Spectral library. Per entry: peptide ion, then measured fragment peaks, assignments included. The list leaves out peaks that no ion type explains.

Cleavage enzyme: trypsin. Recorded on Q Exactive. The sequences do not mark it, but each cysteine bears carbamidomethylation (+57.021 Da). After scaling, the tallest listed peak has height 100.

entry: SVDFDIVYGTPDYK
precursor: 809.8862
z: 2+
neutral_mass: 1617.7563
> 120.08 | 20% immonium F
> 129.10 | 17% y1-18
> 130.09 | 5% y1-17
> 136.08 | 18% immonium Y
> 147.11 | 10% y1
> 159.11 | 95% a2
> 187.11 | 45% b2
> 201.12 | 7% int DI-28
> 213.09 | 23% int PD
> 215.10 | 1% int VD
> 229.12 | 6% int DI
> 235.11 | 29% int DF-28
> 263.10 | 30% int DF
> 284.12 | 3% b3-18
> 292.16 | 4% y2-18
> 302.13 | 48% b3
> 310.18 | 64% y2
> 328.19 | 3% int DIV
> 376.15 | 13% int PDY
> 378.13 | 57% int DFD
> 425.21 | 4% y3
> 449.20 | 1% b4
> 477.20 | 2% int VDFD
> 491.21 | 6% int DFDI
> 504.24 | 9% y4-18
> 522.26 | 100% y4
> 546.22 | 9% b5-18
> 564.23 | 11% b5
> 623.30 | 10% y5
> 662.31 | 11% y6-18
> 677.33 | 3% b6
> 680.33 | 27% y6
> 825.37 | 6% y7-18
> 843.39 | 48% y7
> 942.46 | 32% y8
> 1055.54 | 8% y9
> 1170.56 | 10% y10
> 1432.64 | 2% y12
Match probability: 99%